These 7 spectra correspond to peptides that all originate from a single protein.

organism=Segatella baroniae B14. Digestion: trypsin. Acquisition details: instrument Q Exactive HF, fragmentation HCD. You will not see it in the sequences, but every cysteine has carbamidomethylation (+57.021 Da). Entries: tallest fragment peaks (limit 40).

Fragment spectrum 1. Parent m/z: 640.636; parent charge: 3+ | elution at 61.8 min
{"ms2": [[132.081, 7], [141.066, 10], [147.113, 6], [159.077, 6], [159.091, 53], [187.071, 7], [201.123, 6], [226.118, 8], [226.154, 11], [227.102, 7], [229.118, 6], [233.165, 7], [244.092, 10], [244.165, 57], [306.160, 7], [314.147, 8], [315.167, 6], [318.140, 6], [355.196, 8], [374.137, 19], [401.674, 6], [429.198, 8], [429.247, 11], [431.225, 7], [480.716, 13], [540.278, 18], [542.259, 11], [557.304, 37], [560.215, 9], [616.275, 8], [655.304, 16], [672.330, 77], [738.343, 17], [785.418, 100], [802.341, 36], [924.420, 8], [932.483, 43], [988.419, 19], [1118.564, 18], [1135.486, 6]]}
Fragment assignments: 147.113 [y1 +K], 244.165 [y2 +P], 429.247 [y4 +GQ], 557.304 [y5 +Q], 672.330 [y6 +D], 785.418 [y7 +L], 932.483 [y8 +F], 1118.564 [y9 +W], 187.071 [b2 +AD], 315.167 [b3 +K], 655.304 [b6 +NPE], 802.341 [b7 +M(+15.99)], 401.674 [b7^2], 988.419 [b8 +W], 1135.486 [b9 +F], 226.154 [y2-H2O], 355.196 [y3-NH3], 540.278 [y5-NH3], 738.343 [b7-CH4SO], 924.420 [b8-CH4SO], 616.275 [b10-NH3^2], 159.077 [a2], 201.123 [internal LD-CO], 226.118 [internal QP], 227.102 [internal PE], 229.118 [internal LD], 244.092 [internal DQ], 314.147 [internal QGQ], 374.137 [internal PEM(+15.99)], 560.215 [internal PEM(+15.99)W], 159.091 [immonium W]
Best match: ADKNPEM(+15.99)WFLDQGQPK [0.99]

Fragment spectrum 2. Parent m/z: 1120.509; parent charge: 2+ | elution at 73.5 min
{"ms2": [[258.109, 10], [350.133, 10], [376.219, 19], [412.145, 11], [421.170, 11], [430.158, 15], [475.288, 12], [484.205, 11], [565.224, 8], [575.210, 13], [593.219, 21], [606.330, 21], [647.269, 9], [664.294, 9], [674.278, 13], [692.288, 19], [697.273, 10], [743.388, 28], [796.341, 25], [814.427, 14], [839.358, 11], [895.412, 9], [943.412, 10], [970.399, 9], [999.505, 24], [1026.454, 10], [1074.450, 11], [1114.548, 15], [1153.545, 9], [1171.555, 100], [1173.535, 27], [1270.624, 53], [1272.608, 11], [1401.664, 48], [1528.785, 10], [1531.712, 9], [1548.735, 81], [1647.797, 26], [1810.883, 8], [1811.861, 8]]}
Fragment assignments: 376.219 [y4], 475.288 [y5 +V], 606.330 [y6 +M], 743.388 [y7 +H], 814.427 [y8 +A], 999.505 [y10 +NA], 1171.555 [y12 +GD], 1270.624 [y13 +V], 1401.664 [y14 +M], 1548.735 [y15 +F], 1647.797 [y16 +V], 430.158 [b5], 593.219 [b6 +Y], 692.288 [b7 +V], 839.358 [b8 +F], 970.399 [b9 +M], 1153.545 [y12-H2O], 1531.712 [y15-NH3], 412.145 [b5-H2O], 575.210 [b6-H2O], 674.278 [b7-H2O], 565.224 [a6], 664.294 [a7], 258.109 [internal AGE], 350.133 [internal GEY], 421.170 [internal AGEY]
Best match: GDAGEYVFMVGDNAAHMVGTAK [0.99]

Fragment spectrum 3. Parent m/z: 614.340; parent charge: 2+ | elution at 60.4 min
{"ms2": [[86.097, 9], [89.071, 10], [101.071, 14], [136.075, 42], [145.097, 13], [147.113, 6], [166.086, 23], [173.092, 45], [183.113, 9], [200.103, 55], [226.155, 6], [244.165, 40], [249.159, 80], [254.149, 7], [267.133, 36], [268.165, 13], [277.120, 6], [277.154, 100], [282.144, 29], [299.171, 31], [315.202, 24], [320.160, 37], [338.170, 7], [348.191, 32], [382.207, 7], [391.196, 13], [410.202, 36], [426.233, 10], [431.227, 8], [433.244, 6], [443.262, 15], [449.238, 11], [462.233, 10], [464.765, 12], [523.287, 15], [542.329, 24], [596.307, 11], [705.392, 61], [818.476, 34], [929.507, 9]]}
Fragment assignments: 147.113 [y1 +K], 244.165 [y2 +P], 315.202 [y3 +A], 443.262 [y4 +Q], 542.329 [y5 +V], 705.392 [y6 +Y], 818.476 [y7 +I], 282.144 [b3 +(-17.03)-QVA], 410.202 [b4 +Q], 523.287 [b5 +I], 226.155 [y2-H2O], 426.233 [y4-NH3], 929.507 [y8-NH3], 183.113 [a2], 254.149 [a3], 382.207 [a4], 299.171 [internal VAQ], 391.196 [internal YVQ], 462.233 [internal YVQA], 86.097 [immonium L/I], 101.071 [immonium Q], 136.075 [immonium Y]
Best match: (-17.03)-QVAQIYVQAPK [0.99]

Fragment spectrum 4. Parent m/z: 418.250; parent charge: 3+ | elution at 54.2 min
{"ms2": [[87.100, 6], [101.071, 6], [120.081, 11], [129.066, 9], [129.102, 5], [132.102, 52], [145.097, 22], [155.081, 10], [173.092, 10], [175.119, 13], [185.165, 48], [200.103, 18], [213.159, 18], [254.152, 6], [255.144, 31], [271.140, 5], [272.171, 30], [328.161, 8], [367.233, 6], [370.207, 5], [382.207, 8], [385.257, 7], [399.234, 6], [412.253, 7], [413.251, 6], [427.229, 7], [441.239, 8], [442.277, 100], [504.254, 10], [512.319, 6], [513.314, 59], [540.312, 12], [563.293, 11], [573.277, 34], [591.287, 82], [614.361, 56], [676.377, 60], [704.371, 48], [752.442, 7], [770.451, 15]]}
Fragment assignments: 175.119 [y1 +R], 272.171 [y2 +P], 385.257 [y3 +I], 442.277 [y4 +G], 513.314 [y5 +A], 614.361 [y6 +T], 770.451 [y8 +GV], 213.159 [b2 +LV], 412.253 [b5 +AGA], 540.312 [b7 +AG], 255.144 [y2-NH3], 752.442 [y8-H2O], 185.165 [a2], 512.319 [a7], 101.071 [internal AG-CO], 129.066 [internal AG], 145.097 [internal TA-CO], 155.081 [internal TA-H2O], 173.092 [internal TA], 200.103 [internal AGA], 271.140 [internal AGAA]
Best match: LVAGAAGVTAGIPR [0.99]

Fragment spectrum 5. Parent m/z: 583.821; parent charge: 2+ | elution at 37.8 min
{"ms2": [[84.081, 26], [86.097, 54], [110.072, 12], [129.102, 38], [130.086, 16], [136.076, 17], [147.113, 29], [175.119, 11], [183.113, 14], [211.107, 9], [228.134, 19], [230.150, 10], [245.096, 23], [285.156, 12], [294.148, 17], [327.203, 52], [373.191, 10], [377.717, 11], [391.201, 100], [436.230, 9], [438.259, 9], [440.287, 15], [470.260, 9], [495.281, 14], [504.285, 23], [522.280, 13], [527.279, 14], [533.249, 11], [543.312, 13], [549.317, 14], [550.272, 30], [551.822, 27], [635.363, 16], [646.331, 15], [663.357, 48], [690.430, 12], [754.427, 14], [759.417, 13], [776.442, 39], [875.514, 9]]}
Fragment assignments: 147.113 [y1 +K], 294.148 [y2 +M(+15.99)], 391.201 [y3 +P], 504.285 [y4 +L], 754.427 [y6 +HI], 377.717 [y6^2], 470.260 [y8^2 +GQ], 527.279 [y9^2 +N], 228.134 [b2 +LN], 285.156 [b3 +G], 550.272 [b5 +QH], 663.357 [b6 +I], 776.442 [b7 +L], 129.102 [y1-H2O], 130.086 [y1-NH3], 230.150 [y2-CH4SO], 327.203 [y3-CH4SO], 373.191 [y3-H2O], 440.287 [y4-CH4SO], 690.430 [y6-CH4SO], 875.514 [y8-CH4SO], 438.259 [y8-CH4SO^2], 495.281 [y9-CH4SO^2], 211.107 [b2-NH3], 533.249 [b5-NH3], 646.331 [b6-NH3], 759.417 [b7-NH3], 522.280 [a5], 635.363 [a6], 551.822 [prec-CH4SO^2], 245.096 [internal PM(+15.99)], 436.230 [internal GQHI], 84.081 [immonium K-NH3], 86.097 [immonium L/I], 110.072 [immonium H]
Best match: LNGQHILPM(+15.99)K [0.99]

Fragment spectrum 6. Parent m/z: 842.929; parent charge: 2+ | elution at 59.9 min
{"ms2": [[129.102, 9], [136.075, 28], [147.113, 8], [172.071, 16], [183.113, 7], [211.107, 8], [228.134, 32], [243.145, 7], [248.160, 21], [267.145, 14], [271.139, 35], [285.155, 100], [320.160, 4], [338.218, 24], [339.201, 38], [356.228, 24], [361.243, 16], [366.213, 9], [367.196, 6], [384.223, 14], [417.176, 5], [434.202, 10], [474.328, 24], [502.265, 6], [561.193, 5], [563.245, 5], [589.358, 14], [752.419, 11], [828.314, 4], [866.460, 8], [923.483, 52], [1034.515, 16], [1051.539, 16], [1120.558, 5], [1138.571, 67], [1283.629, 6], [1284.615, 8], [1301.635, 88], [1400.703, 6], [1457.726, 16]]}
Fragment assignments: 147.113 [y1 +K], 248.160 [y2 +T], 361.243 [y3 +L], 474.328 [y4 +L], 589.358 [y5 +D], 752.419 [y6 +Y], 866.460 [y7 +N], 923.483 [y8 +G], 1051.539 [y9 +Q], 1138.571 [y10 +S], 1301.635 [y11 +Y], 1400.703 [y12 +V], 1457.726 [y13 +G], 228.134 [b2 +IN], 285.155 [b3 +G], 384.223 [b4 +V], 129.102 [y1-H2O], 1034.515 [y9-NH3], 1120.558 [y10-H2O], 1283.629 [y11-H2O], 1284.615 [y11-NH3], 211.107 [b2-NH3], 267.145 [b3-H2O], 366.213 [b4-H2O], 367.196 [b4-NH3], 356.228 [a4], 172.071 [internal NG], 271.139 [internal NGV], 320.160 [internal GVY], 434.202 [internal NGVY], 136.075 [immonium Y]
Best match: INGVYSQGNYDLLTK [0.99]

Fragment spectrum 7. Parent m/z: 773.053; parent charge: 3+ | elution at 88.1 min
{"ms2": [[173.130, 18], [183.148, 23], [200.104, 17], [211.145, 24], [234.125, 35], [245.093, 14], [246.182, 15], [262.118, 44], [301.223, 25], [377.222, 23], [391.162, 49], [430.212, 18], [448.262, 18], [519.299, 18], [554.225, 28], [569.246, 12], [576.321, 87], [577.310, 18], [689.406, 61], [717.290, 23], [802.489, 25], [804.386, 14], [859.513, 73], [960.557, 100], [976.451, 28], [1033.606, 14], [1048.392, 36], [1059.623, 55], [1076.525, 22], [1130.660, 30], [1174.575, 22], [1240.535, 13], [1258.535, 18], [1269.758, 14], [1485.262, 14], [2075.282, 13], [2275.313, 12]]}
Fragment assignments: 246.182 [y2 +VK], 377.222 [y3 +M], 448.262 [y4 +A], 519.299 [y5 +A], 576.321 [y6 +G], 689.406 [y7 +I], 802.489 [y8 +L], 859.513 [y9 +G], 960.557 [y10 +T], 1059.623 [y11 +V], 1269.758 [y13 +PI], 262.118 [b2 +NF], 391.162 [b3 +E], 554.225 [b4 +Y], 717.290 [b5 +Y], 1048.392 [b8 +SED], 1258.535 [b10 +PI], 245.093 [b2-NH3], 1240.535 [b10-H2O], 234.125 [a2], 183.148 [internal PI-CO], 200.104 [internal GAA], 211.145 [internal PI]
Best match: NFEYYSEDPIVTGLIGAAMVK [0.99]

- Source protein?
  Exo-1,4-beta glucosidase (PBR_0352, D8DY03).

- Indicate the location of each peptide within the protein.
  LVAGAAGVTAGIPR (67-80), NFEYYSEDPIVTGLIGAAMVK (163-183), INGVYSQGNYDLLTK (245-259), LNGQHILPMK (371-380), ADKNPEMWFLDQGQPK (445-460), QVAQIYVQAPK (679-689), GDAGEYVFMVGDNAAHMVGTAK (737-758).

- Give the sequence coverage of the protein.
  The protein has 785 residues and they cover 109 of them (14%).